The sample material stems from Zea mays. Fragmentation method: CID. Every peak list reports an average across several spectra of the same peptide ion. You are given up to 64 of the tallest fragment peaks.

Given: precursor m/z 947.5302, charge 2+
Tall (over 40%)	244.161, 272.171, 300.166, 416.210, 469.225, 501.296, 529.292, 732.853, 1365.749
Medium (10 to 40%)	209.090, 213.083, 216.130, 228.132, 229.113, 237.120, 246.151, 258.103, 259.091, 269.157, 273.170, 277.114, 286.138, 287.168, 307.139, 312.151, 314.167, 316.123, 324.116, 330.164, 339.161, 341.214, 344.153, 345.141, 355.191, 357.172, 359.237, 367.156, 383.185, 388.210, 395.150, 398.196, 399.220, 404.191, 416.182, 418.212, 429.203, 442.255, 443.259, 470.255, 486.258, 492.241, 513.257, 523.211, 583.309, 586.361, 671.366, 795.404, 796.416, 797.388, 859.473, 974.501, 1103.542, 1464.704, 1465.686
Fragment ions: 216.130 b_2, 244.161 y_2, 269.157 b_3-H2O, 287.168 b_3, 314.167 internal-AEI, 355.191 y_3-NH3, 388.210 a_4, 398.196 b_4-H2O, 416.210 b_4, 442.255 internal-KAEI, 443.259 y_4, 469.225 internal-PIEE, 501.296 a_5, 529.292 b_5, 671.366 y_6, 1365.749 y_12
Leading candidate: SKAEIPIEEILEVAQPK (highly likely)
Modifications: none
Elemental formula: C85H144N20O28
Matched intensity: 37%
Backbone bonds with an ion: 7 of 16
Protein: Beta-amylase (BMY1, P55005)
Residues: 458-474
Organism: Zea mays